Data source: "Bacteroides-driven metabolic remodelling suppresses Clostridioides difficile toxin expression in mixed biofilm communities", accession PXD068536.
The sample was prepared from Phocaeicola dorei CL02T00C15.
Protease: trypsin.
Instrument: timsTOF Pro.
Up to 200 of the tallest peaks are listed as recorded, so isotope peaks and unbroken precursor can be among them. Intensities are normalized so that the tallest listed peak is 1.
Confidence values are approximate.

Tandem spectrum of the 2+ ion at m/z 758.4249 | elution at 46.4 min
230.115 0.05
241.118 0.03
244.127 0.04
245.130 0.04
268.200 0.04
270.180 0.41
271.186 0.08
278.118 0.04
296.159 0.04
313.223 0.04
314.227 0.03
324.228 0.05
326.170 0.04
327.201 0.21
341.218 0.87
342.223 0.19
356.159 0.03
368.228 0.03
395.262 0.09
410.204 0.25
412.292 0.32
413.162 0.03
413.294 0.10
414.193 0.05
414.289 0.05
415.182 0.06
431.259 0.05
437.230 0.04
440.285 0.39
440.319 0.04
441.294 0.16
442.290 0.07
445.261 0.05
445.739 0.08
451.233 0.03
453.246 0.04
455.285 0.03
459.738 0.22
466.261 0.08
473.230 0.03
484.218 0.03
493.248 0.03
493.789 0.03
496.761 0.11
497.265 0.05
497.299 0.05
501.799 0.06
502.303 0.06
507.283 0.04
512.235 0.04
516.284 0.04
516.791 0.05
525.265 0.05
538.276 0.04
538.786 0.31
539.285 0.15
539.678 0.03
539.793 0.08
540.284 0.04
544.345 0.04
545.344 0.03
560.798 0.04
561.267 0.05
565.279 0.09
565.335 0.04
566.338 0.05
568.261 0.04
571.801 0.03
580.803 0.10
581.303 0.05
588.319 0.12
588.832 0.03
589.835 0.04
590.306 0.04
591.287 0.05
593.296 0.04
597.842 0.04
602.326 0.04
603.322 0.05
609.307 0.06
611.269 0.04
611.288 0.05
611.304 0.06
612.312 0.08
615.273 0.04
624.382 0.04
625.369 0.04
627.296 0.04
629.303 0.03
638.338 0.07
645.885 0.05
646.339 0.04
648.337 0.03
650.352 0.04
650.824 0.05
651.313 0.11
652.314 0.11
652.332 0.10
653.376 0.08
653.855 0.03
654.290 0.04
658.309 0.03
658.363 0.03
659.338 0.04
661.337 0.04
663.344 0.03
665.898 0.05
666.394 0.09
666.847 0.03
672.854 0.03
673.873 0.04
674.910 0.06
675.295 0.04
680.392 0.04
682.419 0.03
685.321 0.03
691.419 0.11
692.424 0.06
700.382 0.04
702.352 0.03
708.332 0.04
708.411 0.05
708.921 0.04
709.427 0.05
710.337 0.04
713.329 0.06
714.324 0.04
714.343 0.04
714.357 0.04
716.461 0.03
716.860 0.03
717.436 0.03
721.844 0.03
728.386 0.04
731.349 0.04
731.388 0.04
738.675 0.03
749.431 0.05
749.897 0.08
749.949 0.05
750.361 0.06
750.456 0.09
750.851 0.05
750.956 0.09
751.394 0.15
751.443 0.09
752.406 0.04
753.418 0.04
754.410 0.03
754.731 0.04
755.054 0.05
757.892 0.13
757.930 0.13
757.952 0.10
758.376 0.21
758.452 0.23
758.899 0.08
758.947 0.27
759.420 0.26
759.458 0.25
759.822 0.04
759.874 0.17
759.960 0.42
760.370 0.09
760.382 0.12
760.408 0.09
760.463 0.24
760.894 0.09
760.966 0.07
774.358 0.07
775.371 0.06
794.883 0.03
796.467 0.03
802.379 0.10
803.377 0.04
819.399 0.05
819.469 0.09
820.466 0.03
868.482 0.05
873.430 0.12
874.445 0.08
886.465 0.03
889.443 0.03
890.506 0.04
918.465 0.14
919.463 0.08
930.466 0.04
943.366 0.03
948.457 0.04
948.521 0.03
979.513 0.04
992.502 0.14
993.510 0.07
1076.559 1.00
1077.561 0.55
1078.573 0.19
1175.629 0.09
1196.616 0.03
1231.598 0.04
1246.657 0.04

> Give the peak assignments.
b3 270.18, b3 M+1 271.19, a4 313.22, VPE internal 326.17, b4 341.22, b4 M+1 342.22, a5 412.29, a5 M+1 413.29, EVGE internal 415.18, b5 440.29, y4 466.26, PEVGE internal 512.24, y10++ 538.79, y10++ M+1 539.29, y5 565.34, y11++ 588.32, PEVGEV internal 611.30, y7 751.39, y9 979.51, y10 1076.56, y10 M+1 1077.56, y10 M+2 1078.57, y11 1175.63, y12 1246.66

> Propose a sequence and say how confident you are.
GIVAVPEVGEVYVGK
P(correct): 0.99
Competing matches: none

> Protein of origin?
Polyribonucleotide nucleotidyltransferase (pnp, A0AA37KL73), residues 638 to 652.

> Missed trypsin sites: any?
Missed cleavages: none.

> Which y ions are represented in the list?
y4, y5, y7, y9, y10, y11 and y12.